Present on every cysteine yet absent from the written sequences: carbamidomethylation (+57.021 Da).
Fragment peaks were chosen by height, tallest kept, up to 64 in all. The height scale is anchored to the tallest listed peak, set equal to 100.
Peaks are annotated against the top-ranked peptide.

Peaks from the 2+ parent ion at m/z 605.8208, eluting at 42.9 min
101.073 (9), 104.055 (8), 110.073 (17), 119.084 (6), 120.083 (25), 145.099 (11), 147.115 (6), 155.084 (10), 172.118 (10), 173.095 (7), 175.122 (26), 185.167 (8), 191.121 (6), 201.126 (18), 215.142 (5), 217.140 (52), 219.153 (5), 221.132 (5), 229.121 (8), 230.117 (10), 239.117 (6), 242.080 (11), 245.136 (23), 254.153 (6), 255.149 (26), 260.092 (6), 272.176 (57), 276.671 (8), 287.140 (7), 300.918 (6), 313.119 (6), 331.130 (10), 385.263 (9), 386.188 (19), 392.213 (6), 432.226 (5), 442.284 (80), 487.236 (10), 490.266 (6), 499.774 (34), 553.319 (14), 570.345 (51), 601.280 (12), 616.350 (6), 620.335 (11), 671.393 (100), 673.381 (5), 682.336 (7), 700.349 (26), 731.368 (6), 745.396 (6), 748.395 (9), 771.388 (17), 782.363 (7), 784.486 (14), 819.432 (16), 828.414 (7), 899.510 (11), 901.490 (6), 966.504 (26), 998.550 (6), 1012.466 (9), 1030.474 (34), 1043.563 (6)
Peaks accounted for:
mz,ion
101.073,imm. Q
104.055,imm. M
120.083,imm. F
147.115,y1
217.140,a2
245.136,b2
620.335,y6
731.368,b7-H2O
748.395,y7
819.432,y8
966.504,y9
Call: MLFAQSADTVK
Posterior probability: 99%
Calculated monoisotopic mass: 1209.6064 Da
Intensity explained: 19%
Bond coverage: 5 of 10
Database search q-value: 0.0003
Apparently also in the isolation window: TFHTGGVAGSDITQGLPR, 3+, precursor 605.32. Ions: y1 175.122, y2 272.176, y3 385.263, b3 386.188, y4 442.284, b4 487.236, y5 570.345, b6 601.280, y6 671.393, b7 700.349, b8 771.388, b9 828.414, y8 899.510, b11 1030.474, y10 1043.563

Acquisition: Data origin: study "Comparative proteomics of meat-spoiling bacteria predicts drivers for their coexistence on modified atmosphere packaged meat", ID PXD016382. The sample: material: bacterial cells; medium: meat simulation medium; time: exponential growth phase. Cleavage enzyme: trypsin. Instrument = Q Exactive HF-X; fragmentation = HCD.